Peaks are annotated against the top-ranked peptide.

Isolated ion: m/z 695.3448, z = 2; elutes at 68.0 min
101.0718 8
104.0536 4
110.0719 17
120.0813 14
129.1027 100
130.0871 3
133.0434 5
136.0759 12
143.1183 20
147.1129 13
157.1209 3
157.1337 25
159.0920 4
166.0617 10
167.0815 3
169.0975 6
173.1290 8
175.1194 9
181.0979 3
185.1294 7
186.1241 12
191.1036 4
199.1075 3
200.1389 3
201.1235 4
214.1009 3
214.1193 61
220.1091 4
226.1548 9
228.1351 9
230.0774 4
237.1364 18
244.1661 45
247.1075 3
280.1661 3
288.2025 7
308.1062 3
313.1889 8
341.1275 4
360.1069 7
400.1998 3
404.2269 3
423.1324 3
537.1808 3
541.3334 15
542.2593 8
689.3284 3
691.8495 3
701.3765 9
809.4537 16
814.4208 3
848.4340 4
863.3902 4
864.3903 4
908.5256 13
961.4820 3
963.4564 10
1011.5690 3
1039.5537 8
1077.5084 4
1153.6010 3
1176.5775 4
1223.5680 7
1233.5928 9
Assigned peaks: 120.0813 is imm F | 129.1027 is a1 | 130.0871 is y1-NH3 | 133.0434 is imm C(cam) | 147.1129 is y1 | 173.1290 is internal TV-CO | 181.0979 is internal PT-H2O | 186.1241 is a2 | 199.1075 is internal PT | 201.1235 is internal TV | 214.1193 is b2 | 226.1548 is y2-H2O | 230.0774 is internal ND | 244.1661 is y2 | 308.1062 is internal FC(+57.02) | 313.1889 is b3 | 423.1324 is internal DFC(+57.02) | 537.1808 is internal NDFC(+57.02) | 541.3334 is y5 | 542.2593 is b5 | 689.3284 is b6 | 701.3765 is y6 | 848.4340 is y7 | 963.4564 is y8 | 1077.5084 is y9 | 1176.5775 is y10 | 1233.5928 is y11
Proposed peptide: (+57.02)-VGVNDFC(+57.02)PTVPK (85%)
Modified residues: carbamidomethylation on the N-terminus and carbamidomethylation on C7
Theoretical neutral mass: 1388.6758 Da
Precursor mass error: -0.6 ppm
Cleavages seen: 9 of 11
Source protein: Asporin (ASPN, Q9BXN1)
Residues: 327-338
Species: Homo sapiens

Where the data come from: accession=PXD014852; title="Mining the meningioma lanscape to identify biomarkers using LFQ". Organism(s): Homo sapiens. Sample conditions: material: brain tumor tissue; clinical group: meningioma. Digested with trypsin. The mass spectrometer used was Q Exactive, with HCD as the fragmentation method.